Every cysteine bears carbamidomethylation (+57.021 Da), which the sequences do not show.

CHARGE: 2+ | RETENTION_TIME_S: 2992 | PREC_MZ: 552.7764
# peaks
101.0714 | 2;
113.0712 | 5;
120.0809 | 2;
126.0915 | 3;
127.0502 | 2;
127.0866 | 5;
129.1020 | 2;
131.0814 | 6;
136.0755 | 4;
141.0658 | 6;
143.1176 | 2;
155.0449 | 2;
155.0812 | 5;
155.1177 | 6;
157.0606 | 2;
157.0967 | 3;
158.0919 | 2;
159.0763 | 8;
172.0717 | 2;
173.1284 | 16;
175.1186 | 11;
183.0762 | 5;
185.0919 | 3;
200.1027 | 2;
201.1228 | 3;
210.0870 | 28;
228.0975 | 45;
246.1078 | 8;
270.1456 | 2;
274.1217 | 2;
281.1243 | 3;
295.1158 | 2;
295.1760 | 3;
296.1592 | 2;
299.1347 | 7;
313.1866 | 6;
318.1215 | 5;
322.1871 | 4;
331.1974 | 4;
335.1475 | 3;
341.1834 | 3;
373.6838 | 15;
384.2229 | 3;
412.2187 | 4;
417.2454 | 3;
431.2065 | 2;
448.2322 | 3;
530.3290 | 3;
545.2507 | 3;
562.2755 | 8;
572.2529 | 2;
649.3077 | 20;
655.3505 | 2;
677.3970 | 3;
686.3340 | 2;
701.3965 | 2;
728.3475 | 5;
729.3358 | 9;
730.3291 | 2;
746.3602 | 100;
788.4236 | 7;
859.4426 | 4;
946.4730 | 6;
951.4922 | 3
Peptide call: ASSLPSNLCR [99%]
PTMs: only the fixed ones; Precursor error: -1.0 ppm; Bond coverage: 8 of 9; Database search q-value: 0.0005
Assigned peaks:
131.0814  a(2)
141.0658  b(2)-H2O
157.0967  internal PS-CO
158.0919  y(1)-NH3
159.0763  b(2)
173.1284  internal SL-CO
175.1186  y(1)
185.0919  internal PS
201.1228  internal SL
228.0975  b(3)-H2O
246.1078  b(3)
274.1217  internal LC
281.1243  internal PSN-H2O
299.1347  internal PSN
318.1215  y(2)-NH3
335.1475  y(2)
341.1834  b(4)-H2O
373.6838  y(6)++
412.2187  internal LPSN
431.2065  y(3)-NH3
448.2322  y(3)
545.2507  y(4)-NH3
562.2755  y(4)
572.2529  internal PSNLC
649.3077  y(5)
728.3475  y(6)-H2O
729.3358  y(6)-NH3
746.3602  y(6)
859.4426  y(7)
946.4730  y(8)

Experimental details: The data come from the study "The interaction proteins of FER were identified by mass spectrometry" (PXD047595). The sample was taken from Arabidopsis thaliana. The digest was prepared with trypsin. Instrument = Q Exactive Plus; fragmentation = HCD.